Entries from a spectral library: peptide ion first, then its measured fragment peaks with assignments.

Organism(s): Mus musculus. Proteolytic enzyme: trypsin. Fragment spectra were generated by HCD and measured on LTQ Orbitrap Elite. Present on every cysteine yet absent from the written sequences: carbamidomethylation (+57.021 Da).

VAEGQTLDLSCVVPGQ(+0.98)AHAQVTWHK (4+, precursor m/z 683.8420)
pic 110.071 intensité 163 imm H,
pic 133.043 intensité 112 imm C(cam),
pic 143.117 intensité 66 a2,
pic 159.091 intensité 67 imm W,
pic 171.112 intensité 73 b2,
pic 232.111 intensité 98 int CV-CO,
pic 244.165 intensité 81,
pic 248.070 intensité 74 int SC,
pic 256.129 intensité 63,
pic 260.106 intensité 97 int CV,
pic 266.160 intensité 97 y2-H2O,
pic 284.124 intensité 81 int PGQ(+0.98),
pic 284.171 intensité 152 y2,
pic 347.138 intensité 68 int SCV,
pic 355.160 intensité 80 int PGQ(+0.98)A,
pic 464.230 intensité 80,
pic 470.251 intensité 62 y3,
pic 485.238 intensité 65 b5,
pic 492.220 intensité 93 int PGQ(+0.98)AH,
pic 563.259 intensité 76 int PGQ(+0.98)AHA,
pic 571.297 intensité 75 y4,
pic 586.284 intensité 66 b6,
pic 607.790 intensité 78,
pic 632.315 intensité 92 y11++,
pic 670.365 intensité 66 y5,
pic 671.835 intensité 105 y12-H2O++,
pic 674.834 intensité 56,
pic 680.841 intensité 1000 y12++,
pic 691.321 intensité 69,
pic 730.375 intensité 181 y13++,
pic 790.384 intensité 66,
pic 798.422 intensité 72 y6,
pic 814.393 intensité 263 b8,
pic 869.462 intensité 135 y7,
pic 891.430 intensité 64,
pic 927.478 intensité 73 b9,
pic 1006.520 intensité 92 y8,
pic 1065.524 intensité 58 y19-NH3++,
pic 1077.527 intensité 139,
pic 1360.670 intensité 171 y12
Reliability: 95%

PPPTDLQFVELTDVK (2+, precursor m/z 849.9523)
pic 120.081 intensité 285 imm F,
pic 126.055 intensité 425,
pic 129.102 intensité 311 y1-H2O,
pic 130.086 intensité 340 y1-NH3,
pic 136.075 intensité 166,
pic 147.113 intensité 696 y1,
pic 167.117 intensité 148 a2,
pic 171.076 intensité 195,
pic 171.113 intensité 152,
pic 181.527 intensité 417,
pic 195.112 intensité 219 b2,
pic 246.181 intensité 832 y2,
pic 314.135 intensité 363 int PTD,
pic 361.209 intensité 217 y3,
pic 411.188 intensité 416 int PPTD,
pic 427.219 intensité 189 int PTDL,
pic 462.255 intensité 283 y4,
pic 496.283 intensité 141,
pic 508.238 intensité 202 b5,
pic 575.337 intensité 149 y5,
pic 652.325 intensité 198 int PPTDLQ,
pic 704.385 intensité 250 y6,
pic 749.387 intensité 171 b7,
pic 801.422 intensité 635 y14++,
pic 801.926 intensité 1000 y14++ 13C,
pic 896.455 intensité 157 b8,
pic 897.453 intensité 182,
pic 898.468 intensité 193,
pic 950.520 intensité 222 y8,
pic 995.511 intensité 155 b9,
pic 1011.480 intensité 141,
pic 1027.510 intensité 299,
pic 1124.559 intensité 188 b10,
pic 1356.662 intensité 291,
pic 1357.673 intensité 348,
pic 1453.711 intensité 229 b13,
pic 1454.706 intensité 290 b13 13C,
pic 1504.778 intensité 266 y13,
pic 1505.797 intensité 364,
pic 1602.863 intensité 142
Reliability: 99%